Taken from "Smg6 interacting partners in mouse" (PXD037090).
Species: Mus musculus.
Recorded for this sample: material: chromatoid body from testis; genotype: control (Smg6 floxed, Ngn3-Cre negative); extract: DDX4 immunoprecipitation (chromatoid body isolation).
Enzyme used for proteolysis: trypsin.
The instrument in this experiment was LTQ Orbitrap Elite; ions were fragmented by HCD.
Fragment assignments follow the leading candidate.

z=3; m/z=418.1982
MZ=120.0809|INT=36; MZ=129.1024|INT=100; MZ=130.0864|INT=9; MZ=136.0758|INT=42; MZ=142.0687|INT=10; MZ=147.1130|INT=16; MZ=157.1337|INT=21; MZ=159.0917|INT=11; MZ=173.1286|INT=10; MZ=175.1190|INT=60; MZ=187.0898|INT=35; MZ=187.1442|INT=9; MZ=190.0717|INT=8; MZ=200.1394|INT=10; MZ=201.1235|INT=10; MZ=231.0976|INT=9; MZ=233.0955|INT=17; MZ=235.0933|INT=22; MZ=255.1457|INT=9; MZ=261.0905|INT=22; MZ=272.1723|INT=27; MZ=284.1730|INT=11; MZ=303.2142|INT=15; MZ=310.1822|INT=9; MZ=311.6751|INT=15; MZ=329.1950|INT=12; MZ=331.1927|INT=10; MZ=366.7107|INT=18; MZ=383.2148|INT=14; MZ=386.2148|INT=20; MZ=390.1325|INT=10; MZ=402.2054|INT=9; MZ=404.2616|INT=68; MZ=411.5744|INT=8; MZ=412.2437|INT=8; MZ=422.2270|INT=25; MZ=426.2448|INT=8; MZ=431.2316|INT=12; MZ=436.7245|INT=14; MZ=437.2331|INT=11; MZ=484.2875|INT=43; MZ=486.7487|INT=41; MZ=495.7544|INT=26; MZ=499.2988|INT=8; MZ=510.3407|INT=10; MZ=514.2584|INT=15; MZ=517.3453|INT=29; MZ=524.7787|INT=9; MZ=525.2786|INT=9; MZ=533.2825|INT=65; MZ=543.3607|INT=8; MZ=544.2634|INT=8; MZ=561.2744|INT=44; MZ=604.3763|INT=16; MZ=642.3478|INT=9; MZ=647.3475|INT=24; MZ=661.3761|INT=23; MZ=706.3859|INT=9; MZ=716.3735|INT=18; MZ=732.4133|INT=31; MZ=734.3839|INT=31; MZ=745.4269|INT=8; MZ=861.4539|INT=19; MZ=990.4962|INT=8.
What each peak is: y1 175.12 | y2 272.17 | y3 386.21 | y4 533.28 | y5 661.38 | y5 2+ 331.19 | y6 732.41 | y6 2+ 366.71 | y7 861.45 | y7 2+ 431.23 | y8 990.50 | y8 2+ 495.75 | y9 2+ 561.27 | y2-NH3 255.15 | y7-H2O 2+ 422.23 | y8-H2O 2+ 486.75 | a2 235.09 | int MEE 390.13 | Imm-F 120.08
Assignment: MMEEAKFNPR
ID confidence: very high, 99%
Monoisotopic mass: 1251.5740 Da; Share of listed intensity explained: 39%; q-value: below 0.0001; Taxon: Mus musculus; Measured neutral mass: 1251.573 Da; Residues the ladder does not order: none